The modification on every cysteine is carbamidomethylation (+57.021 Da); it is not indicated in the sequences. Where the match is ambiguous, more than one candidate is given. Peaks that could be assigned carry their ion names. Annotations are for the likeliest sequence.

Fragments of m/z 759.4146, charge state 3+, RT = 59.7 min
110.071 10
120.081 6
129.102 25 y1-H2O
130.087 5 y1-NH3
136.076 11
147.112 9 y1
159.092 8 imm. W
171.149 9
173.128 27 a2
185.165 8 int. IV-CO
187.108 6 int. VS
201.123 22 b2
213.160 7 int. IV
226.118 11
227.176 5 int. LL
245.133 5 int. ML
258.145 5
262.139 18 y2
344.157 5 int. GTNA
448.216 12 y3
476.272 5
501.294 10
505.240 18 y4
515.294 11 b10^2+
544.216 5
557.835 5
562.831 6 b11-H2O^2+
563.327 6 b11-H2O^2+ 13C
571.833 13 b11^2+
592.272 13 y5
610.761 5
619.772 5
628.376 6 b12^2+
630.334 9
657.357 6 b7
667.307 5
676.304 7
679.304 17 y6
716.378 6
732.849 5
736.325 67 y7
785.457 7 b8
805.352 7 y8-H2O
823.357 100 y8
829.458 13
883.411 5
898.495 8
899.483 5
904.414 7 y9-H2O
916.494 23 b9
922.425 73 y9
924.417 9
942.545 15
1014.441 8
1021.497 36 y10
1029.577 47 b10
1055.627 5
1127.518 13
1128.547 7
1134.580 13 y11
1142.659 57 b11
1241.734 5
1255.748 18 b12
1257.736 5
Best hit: SLLGTNAKMLIIVVSGSSGWDK
Confidence in the match: near certain
Modifications: none
Chemical formula: C101H170N26O31S
Monoisotopic mass: 2275.2246 Da
Mass error: -1.2 ppm
Bond coverage: 16 of 21
Protein: Histamine N-methyltransferase (HNMT, P50135)
Species: Homo sapiens
Precursor neutral mass: 2275.222 Da
Order taken from the database: S1-L2, L3-A7

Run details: Species of origin: Homo sapiens. Fragmentation: HCD.